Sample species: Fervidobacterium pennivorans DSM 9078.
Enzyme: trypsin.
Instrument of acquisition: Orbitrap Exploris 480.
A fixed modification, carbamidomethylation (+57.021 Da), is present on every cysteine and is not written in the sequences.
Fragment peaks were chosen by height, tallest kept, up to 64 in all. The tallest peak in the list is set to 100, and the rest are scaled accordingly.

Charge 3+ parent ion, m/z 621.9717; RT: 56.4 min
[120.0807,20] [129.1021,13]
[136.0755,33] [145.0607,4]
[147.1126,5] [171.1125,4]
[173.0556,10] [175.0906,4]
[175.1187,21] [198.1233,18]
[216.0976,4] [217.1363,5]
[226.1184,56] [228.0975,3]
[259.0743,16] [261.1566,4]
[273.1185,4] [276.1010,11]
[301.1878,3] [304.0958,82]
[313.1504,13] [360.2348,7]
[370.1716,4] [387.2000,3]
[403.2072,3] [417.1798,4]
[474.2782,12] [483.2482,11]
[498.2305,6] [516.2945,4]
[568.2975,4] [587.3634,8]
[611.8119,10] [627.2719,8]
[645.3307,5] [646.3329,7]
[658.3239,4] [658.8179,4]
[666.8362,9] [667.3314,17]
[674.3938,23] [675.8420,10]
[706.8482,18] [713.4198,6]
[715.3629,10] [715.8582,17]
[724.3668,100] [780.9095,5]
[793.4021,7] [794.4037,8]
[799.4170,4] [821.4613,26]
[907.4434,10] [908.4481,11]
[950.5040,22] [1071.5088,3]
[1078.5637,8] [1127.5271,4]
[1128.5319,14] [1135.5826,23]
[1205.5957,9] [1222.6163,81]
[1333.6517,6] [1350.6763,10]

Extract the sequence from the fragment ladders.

At charge 3+, a precursor m/z of 621.9717 gives a neutral mass of 1862.893 Da.

The y series is read from the C-terminus and starts from water plus a proton (19.018):
y1 175.1187: +156.1009 = R
y3 360.2348: +185.1161 = a gap that fits G + K (order open)
y4 474.2782: +114.0434 = N
y5 587.3634: +113.0852 = L/I
y6 674.3938: +87.0304 = S
y7 821.4613: +147.0675 = F
y8 950.5040: +129.0427 = E
y9 1078.5637: +128.0597 = Q
y10 1135.5826: +57.0189 = G
y11 1222.6163: +87.0337 = S
y12 1350.6763: +128.0600 = Q
Going from the last y ion to the whole peptide (MH+): 513.22 = a gap, left open

From the N-terminus, the b series, with one proton (1.007) as its origin:
b2 173.0556: +172.0483 = a gap that fits D + G (order open)
b3 304.0958: +131.0402 = M
b4 417.1798: +113.0840 = L/I

Between the cleavages of b 417.1798 and y 1350.6763, by the precursor mass: 97.05 = P

These singly charged ions give only part of the sequence: <gap 172.0483>MLPQSGQEFSLN<gap 185.1161>R. L stands for leucine or isoleucine, which have the same mass.

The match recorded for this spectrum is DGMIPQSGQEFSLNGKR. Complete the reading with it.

The gap of 172.0483 is DG, calculated 172.048.
The gap of 185.1161 is GK, calculated 185.116.
Peptide mass: 1862.894 Da (calculated).

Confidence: secure
Peak annotations: 120.0807 is F immonium, 145.0607 is a2, 173.0556 is b2, 175.1187 is y1, 198.1233 is internal-PQ-CO, 216.0976 is internal-QS, 226.1184 is internal-PQ, 273.1185 is internal-QSG, 276.1010 is a3, 304.0958 is b3, 313.1504 is internal-PQS, 360.2348 is y3, 370.1716 is internal-PQSG, 417.1798 is b4, 474.2782 is y4, 498.2305 is internal-PQSGQ, 568.2975 is y10++, 587.3634 is y5, 611.8119 is y11++, 627.2719 is internal-PQSGQE, 666.8362 is y12-H2O++, 667.3314 is y12-NH3++, 674.3938 is y6, 675.8420 is y12++, 715.3629 is y13-H2O++, 715.8582 is y13-NH3++, 724.3668 is y13++, 780.9095 is y14++, 821.4613 is y7, 950.5040 is y8, 1078.5637 is y9, 1135.5826 is y10, 1205.5957 is y11-NH3, 1222.6163 is y11, 1333.6517 is y12-NH3, 1350.6763 is y12